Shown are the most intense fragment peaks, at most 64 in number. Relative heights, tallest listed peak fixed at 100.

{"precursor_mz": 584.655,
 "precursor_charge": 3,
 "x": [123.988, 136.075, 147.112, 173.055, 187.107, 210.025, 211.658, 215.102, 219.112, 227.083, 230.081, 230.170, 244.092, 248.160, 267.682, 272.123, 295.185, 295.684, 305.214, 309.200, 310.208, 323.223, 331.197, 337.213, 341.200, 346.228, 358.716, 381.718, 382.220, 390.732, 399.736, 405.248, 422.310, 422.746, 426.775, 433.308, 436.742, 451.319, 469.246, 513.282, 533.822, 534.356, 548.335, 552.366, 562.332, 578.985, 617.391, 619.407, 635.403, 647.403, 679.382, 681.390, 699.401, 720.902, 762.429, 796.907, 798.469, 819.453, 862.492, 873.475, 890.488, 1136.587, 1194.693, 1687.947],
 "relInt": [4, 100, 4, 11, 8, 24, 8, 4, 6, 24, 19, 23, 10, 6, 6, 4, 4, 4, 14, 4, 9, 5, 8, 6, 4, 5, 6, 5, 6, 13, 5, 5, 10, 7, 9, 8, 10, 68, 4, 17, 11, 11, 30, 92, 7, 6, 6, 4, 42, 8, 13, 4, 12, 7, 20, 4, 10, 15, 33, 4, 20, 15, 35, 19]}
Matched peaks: 136.075: Y immonium, 552.366: y2, 451.319: y1, 635.403: y3-CH4SO, 862.492: a6, 548.335: b2, 762.429: b4, 890.488: b6, 1136.587: b8-CH4SO, 819.453: b5, 305.214: whole tag, 699.401: y3, 534.356: y2-H2O, 173.055: int(DG), 798.469: y4-CH4SO, 436.742: b6-H2O++, 244.092: int(DGA), 647.403: b3, 433.308: y1-H2O, 187.107: int(DV-CO), 267.682: y2-H2O++, 381.718: b4++, 619.407: a3, 341.200: y3-H2O++, 215.102: int(DV), 681.390: y3-H2O, 272.123: int(VDG)
Match: K[+304.2071]DVDGAYM[+15.9949]TK[+304.2071]
How sure: good
Alternatives: [+304.2071]-KDVDGAYM[+15.9949]TK[+304.2071] (speculative)
The peaks do not settle the modification site.
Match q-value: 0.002; Species: Homo sapiens; Neutral mass: 1750.943 Da

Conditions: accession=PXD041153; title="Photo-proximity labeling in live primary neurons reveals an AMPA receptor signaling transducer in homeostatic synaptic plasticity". Sample organism: Rattus norvegicus. Sample details: material: primary neurons. For digestion, trypsin was used. Which instrument? Orbitrap Exploris 480. These are deconvoluted peaks, so an ion of higher charge, the precursor included, can appear at its 1+ m/z.